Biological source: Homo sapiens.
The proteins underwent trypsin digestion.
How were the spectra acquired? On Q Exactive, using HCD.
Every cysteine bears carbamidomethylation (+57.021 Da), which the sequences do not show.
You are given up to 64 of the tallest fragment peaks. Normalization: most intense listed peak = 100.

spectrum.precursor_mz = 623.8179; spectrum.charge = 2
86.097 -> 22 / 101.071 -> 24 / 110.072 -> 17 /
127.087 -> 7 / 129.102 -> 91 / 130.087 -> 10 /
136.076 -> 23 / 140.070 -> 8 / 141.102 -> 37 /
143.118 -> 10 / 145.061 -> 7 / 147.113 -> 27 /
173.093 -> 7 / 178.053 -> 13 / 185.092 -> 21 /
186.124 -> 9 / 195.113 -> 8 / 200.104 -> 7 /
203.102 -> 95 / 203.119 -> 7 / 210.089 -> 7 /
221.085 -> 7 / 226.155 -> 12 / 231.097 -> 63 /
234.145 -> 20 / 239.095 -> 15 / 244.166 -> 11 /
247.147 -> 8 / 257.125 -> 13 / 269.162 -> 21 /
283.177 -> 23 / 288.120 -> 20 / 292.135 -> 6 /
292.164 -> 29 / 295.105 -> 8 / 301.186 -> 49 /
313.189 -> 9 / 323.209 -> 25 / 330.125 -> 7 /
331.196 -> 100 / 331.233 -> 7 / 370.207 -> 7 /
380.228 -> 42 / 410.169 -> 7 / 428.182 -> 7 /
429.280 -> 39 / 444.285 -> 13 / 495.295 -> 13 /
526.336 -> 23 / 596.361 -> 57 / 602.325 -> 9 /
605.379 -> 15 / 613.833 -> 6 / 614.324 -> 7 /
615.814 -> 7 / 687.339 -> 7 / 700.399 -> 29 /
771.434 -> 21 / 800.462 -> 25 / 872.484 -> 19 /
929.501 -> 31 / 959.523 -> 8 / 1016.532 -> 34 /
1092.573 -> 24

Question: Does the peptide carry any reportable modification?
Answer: None.

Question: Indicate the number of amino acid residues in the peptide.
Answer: 13 residues in total.

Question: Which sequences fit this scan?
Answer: TEGSTAGAQIPSK
Confidence: almost certain, 99%
Alternatives: n/a

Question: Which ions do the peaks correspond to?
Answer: 86.097 imm. L/I, 101.071 imm. Q, 129.102 y1-H2O, 130.087 y1-NH3, 147.113 y1, 200.104 internal AGA, 203.102 a2, 231.097 b2, 234.145 y2, 257.125 internal GAQ, 288.120 b3, 313.189 y3-H2O, 331.196 y3, 370.207 internal GAQI, 444.285 y4, 700.399 y7, 771.434 y8, 872.484 y9, 959.523 y10, 1016.532 y11

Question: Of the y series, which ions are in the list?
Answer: y1, y2, y3, y4, y7, y8, y9, y10 and y11.